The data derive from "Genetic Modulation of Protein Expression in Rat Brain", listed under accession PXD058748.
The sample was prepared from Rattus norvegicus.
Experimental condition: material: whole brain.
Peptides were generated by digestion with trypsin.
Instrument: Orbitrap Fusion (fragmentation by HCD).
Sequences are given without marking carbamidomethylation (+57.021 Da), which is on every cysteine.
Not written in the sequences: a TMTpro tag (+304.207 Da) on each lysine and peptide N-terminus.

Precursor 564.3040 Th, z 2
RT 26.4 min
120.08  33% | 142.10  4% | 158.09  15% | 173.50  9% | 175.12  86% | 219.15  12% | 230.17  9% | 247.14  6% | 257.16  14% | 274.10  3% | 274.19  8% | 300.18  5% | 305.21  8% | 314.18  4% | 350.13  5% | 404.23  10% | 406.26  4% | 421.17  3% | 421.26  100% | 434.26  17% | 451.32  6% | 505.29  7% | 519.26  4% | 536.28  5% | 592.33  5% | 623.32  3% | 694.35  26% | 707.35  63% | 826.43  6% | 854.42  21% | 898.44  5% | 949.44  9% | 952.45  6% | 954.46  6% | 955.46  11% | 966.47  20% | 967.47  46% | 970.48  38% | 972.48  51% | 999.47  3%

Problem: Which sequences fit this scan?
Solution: EASDFVR (0.99)

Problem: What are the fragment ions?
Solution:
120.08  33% imm F | 142.10  4% unknown | 158.09  15% y1-NH3 | 173.50  9% unknown | 175.12  86% y1 | 219.15  12% FV-CO internal | 230.17  9% unknown | 247.14  6% FV internal | 257.16  14% y2-NH3 | 274.10  3% ASD internal | 274.19  8% y2 | 300.18  5% unknown | 305.21  8% cleaved tag | 314.18  4% unknown | 350.13  5% SDF internal | 404.23  10% y3-NH3 | 406.26  4% a1 | 421.17  3% ASDF internal | 421.26  100% y3 | 434.26  17% b1 | 451.32  6% unknown | 505.29  7% b2 | 519.26  4% y4-NH3 | 536.28  5% y4 | 592.33  5% b3 | 623.32  3% y5 | 694.35  26% y6 | 707.35  63% b4 | 826.43  6% a5 | 854.42  21% b5 | 898.44  5% unknown | 949.44  9% unknown | 952.45  6% unknown | 954.46  6% unknown | 955.46  11% unknown | 966.47  20% unknown | 967.47  46% unknown | 970.48  38% unknown | 972.48  51% unknown | 999.47  3% unknown